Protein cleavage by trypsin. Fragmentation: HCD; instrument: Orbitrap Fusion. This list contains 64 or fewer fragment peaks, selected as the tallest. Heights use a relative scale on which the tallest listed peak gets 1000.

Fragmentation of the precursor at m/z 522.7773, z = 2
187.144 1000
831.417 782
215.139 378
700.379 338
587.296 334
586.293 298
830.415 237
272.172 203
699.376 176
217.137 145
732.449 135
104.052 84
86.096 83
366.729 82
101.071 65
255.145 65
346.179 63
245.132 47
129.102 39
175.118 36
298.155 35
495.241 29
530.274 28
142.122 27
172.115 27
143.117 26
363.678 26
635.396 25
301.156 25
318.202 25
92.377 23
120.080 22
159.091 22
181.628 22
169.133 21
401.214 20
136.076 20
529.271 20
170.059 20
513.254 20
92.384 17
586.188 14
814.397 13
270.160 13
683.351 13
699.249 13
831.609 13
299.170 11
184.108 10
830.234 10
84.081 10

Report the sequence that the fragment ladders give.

Precursor m/z = 522.7773, charge = 2+, neutral mass = 1043.540 Da.

For the y series, read from the C-terminus and start from water plus a proton (19.018):
y1 175.118: +156.100 = R
y2 272.172: +97.054 = P
y3 401.214: +129.042 = E
y4 529.271: +128.057 = Q
y5 586.293: +57.022 = G
y6 699.376: +113.083 = L/I
y7 830.415: +131.039 = M
Last y ion to whole peptide (MH+): 214.13 = maybe L/I + T; order not shown

b series, read from the N-terminus, starting from a proton (1.007):
b2 215.139: +214.132 = maybe L/I + T; order not shown
b3 346.179: +131.040 = M

These singly charged ions give only part of the sequence: (214.132 Da)MLGQEPR. Any L could be I.

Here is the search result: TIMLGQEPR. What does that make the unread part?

The gap of 214.132 is TI, calculated 214.132.
The peptide's calculated mass is 1043.543 Da.

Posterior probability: 99%
Peak identities: 86.10 is imm L/I; 101.07 is imm Q; 104.05 is imm M; 175.12 is y1; 187.14 is a2; 215.14 is b2; 217.14 is internal-IM-CO; 245.13 is internal-IM; 255.15 is y2-NH3; 272.17 is y2; 299.17 is internal-LGQ; 346.18 is b3; 401.21 is y3; 529.27 is y4; 586.29 is y5; 699.38 is y6; 830.42 is y7